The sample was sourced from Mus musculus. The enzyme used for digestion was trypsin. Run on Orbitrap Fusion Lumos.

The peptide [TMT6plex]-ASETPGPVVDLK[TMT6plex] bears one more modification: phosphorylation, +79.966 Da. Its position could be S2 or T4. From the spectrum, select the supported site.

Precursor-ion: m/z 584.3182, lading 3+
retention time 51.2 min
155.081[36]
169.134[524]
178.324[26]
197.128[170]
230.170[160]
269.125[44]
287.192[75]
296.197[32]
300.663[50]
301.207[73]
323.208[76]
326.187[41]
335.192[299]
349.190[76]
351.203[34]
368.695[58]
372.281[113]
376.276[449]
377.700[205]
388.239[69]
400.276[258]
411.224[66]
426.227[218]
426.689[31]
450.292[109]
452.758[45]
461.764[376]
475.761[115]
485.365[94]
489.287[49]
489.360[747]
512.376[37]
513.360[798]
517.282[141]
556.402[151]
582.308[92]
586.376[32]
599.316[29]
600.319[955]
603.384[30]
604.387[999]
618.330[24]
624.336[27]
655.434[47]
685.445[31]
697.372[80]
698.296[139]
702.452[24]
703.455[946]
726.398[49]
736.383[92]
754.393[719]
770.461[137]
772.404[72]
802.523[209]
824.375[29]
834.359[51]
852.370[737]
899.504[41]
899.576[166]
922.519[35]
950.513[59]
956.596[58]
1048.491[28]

T4 accounts for b2 at 388.239 and b3 at 517.282, which S2 cannot do. The modified residue is T4: [TMT6plex]-ASET[Phospho]PGPVVDLK[TMT6plex].

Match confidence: 99%
Peak labels: 155.081 is int(PG), 169.134 is int(PV-CO), 197.128 is int(PV), 230.170 is cleaved tag, 296.197 is int(PVV), 301.207 is b1, 351.203 is int(PGPV), 376.276 is y1, 388.239 is b2, 411.224 is int(PVVD), 450.292 is y6 2+, 489.287 is a3, 489.360 is y2, 517.282 is b3, 586.376 is y3-H2O, 600.319 is b4-H3PO4, 604.387 is y3, 685.445 is y4-H2O, 697.372 is b5-H3PO4, 698.296 is b4, 703.455 is y4, 754.393 is b6-H3PO4, 802.523 is y5, 824.375 is a6, 834.359 is b6-H2O, 852.370 is b6, 899.576 is y6, 950.513 is b8-H3PO4, 956.596 is y7, 1048.491 is b8